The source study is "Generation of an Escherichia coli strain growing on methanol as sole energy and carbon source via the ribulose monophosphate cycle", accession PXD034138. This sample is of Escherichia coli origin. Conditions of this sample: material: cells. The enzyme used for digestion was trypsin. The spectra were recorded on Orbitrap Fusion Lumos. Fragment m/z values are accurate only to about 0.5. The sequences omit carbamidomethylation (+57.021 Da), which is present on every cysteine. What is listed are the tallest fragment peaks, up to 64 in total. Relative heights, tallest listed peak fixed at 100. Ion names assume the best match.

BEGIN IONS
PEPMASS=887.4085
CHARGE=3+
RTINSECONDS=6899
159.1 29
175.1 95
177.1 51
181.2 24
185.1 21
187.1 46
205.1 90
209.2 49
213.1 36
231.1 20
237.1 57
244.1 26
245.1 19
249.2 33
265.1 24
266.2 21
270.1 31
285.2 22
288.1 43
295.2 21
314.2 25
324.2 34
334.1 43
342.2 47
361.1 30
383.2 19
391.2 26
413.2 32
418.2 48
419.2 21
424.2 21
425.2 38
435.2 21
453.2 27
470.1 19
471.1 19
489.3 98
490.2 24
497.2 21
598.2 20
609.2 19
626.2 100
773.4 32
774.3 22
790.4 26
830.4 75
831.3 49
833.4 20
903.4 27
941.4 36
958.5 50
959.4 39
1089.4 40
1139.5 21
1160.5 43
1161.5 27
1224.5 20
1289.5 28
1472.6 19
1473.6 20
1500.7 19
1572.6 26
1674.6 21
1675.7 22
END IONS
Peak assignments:
ion	m/z
y(5)	626.2
y(4)	489.3
y(1)	175.1
b(2)	205.1
y(7)	830.4
a(2)	177.1
y(8)	958.5
y(7) 13C	831.3
y(3)	418.2
b(2)-H2O	187.1
b(3)	334.1
y(10)	1160.5
y(9)	1089.4
y(8) 13C	959.4
y(6)	773.4
b(7)(2+)	413.2
y(2)	361.1
W immonium	159.1
y(11)	1289.5
y(10) 13C	1161.5
y(4) 13C	490.2
y(2)(2+)	181.2
b(4)	435.2
b(10)	1224.5
b(5)	598.2
b(12)	1500.7
Best match: FGETYINRENFEAMQGFHAGWR
Estimated confidence: 0.99
Elemental formula: C120H166N34O34S
Calculated monoisotopic mass: 2659.2026 Da
Protein match: Lactaldehyde dehydrogenase (aldA, P25553)
Order not fixed by the main ion series: F1-G2, I6-N7, R8-N10